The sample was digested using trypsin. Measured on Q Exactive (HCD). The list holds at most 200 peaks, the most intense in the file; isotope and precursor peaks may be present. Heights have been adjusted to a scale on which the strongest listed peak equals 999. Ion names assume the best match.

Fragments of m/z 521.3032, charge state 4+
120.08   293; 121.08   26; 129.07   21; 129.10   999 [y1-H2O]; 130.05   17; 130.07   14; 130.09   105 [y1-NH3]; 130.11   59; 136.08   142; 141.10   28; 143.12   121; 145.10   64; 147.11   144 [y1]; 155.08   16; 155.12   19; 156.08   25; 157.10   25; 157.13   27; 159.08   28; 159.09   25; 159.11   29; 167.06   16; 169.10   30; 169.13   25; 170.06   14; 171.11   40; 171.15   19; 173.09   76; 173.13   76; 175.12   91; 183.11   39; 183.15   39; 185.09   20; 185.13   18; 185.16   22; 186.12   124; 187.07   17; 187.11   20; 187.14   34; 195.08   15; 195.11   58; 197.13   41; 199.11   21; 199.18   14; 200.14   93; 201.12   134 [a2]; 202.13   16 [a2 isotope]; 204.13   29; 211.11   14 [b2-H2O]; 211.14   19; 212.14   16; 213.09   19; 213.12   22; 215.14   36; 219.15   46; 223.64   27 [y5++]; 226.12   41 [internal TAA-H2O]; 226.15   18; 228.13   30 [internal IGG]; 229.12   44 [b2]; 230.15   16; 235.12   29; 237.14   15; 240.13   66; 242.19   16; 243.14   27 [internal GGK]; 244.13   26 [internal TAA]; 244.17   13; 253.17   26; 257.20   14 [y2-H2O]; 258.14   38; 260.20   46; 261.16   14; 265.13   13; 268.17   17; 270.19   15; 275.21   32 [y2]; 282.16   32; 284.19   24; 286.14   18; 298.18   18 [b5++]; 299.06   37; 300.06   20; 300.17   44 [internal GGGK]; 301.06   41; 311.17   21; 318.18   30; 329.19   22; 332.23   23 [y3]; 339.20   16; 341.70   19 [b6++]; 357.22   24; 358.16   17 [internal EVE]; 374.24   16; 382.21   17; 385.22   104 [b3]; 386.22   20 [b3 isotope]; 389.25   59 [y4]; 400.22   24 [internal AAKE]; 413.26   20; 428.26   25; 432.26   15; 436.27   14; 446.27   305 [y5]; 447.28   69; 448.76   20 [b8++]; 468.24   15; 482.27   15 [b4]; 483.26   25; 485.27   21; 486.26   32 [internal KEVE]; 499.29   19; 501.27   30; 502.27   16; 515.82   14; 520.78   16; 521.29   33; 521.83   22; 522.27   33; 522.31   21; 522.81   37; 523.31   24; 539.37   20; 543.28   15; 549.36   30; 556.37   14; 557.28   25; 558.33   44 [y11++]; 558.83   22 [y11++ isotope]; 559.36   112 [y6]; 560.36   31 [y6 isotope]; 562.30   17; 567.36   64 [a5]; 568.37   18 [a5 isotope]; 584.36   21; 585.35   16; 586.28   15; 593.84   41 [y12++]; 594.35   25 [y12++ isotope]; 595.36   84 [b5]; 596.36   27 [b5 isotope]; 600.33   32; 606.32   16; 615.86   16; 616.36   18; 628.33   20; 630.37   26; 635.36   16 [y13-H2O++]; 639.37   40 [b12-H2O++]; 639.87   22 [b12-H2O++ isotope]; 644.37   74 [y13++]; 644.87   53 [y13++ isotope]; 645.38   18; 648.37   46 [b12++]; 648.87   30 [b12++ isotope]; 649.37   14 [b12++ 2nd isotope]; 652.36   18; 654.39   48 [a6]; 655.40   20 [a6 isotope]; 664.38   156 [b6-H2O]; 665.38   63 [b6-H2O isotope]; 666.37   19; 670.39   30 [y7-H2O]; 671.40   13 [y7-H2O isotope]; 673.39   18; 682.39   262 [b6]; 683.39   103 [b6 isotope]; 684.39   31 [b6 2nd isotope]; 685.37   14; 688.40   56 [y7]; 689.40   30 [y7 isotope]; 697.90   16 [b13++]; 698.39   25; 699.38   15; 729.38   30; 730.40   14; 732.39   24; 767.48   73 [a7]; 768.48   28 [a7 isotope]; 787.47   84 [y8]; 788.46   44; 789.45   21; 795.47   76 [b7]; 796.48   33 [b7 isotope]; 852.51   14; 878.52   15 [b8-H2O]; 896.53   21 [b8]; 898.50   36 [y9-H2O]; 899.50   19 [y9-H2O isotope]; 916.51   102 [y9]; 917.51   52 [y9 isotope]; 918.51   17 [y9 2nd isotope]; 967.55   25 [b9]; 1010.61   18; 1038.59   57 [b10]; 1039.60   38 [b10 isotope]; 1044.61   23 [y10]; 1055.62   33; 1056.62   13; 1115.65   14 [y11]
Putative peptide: DLRPLSITAAKEVEIGGGKK
Probability: 0.99
Chemical formula: C91H160N26O29; Calculated mass: 2081.1845 Da; Intensity explained: 54%; Bonds covered: 18 of 19; Precursor neutral mass: 2081.184 Da